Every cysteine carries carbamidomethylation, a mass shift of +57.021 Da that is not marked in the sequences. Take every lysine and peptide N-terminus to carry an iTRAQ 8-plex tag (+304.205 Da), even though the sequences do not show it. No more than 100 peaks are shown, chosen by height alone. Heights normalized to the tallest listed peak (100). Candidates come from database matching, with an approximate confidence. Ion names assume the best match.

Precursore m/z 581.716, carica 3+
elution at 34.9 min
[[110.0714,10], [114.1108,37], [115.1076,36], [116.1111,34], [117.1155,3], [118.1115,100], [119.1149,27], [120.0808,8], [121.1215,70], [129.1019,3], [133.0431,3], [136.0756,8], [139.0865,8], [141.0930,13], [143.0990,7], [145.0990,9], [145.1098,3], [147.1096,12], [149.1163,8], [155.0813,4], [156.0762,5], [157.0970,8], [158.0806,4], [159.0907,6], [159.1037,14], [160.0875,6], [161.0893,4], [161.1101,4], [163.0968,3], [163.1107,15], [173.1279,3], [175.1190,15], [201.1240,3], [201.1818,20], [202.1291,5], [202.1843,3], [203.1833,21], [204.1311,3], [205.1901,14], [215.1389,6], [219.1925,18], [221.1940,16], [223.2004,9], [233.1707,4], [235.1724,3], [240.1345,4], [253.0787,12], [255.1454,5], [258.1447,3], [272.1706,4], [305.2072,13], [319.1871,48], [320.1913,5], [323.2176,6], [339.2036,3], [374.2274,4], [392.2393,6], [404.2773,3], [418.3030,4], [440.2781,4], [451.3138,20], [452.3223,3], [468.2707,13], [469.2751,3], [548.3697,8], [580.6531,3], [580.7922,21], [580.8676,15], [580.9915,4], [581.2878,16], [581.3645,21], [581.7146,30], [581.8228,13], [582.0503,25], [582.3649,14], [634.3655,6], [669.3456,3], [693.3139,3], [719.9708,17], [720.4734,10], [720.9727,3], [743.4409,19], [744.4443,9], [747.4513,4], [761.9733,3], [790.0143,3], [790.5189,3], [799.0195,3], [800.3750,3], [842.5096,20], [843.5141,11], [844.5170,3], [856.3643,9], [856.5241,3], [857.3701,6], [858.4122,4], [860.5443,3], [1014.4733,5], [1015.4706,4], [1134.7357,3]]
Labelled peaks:
114.1108 → tag reporter
115.1076 → tag reporter
116.1111 → tag reporter
117.1155 → tag reporter
118.1115 → tag reporter
119.1149 → tag reporter
121.1215 → tag reporter
451.3138 → y1
581.7146 → precursor+++
582.0503 → precursor+++ M+1
634.3655 → b3
747.4513 → b4
842.5096 → b5-H2O
843.5141 → b5-H2O M+1
844.5170 → b5-H2O M+2
860.5443 → b5
Assignment: LSELIKK (90%)
Elemental formula: C59[13C]21H143N18[15N]3O20 | Theoretical neutral mass: 1742.1434 Da | Intensity explained: 39% | Bonds covered: 4 of 6 | Organism: Penaeus vannamei

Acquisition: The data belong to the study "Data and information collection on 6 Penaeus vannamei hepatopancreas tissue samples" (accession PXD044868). Source species: Penaeus vannamei. Experimental condition: material: hepatopancreas; treatment: white spot syndrome virus infection; time: 12 h post infection. The protease used was trypsin. Acquisition was done on Q Exactive HF.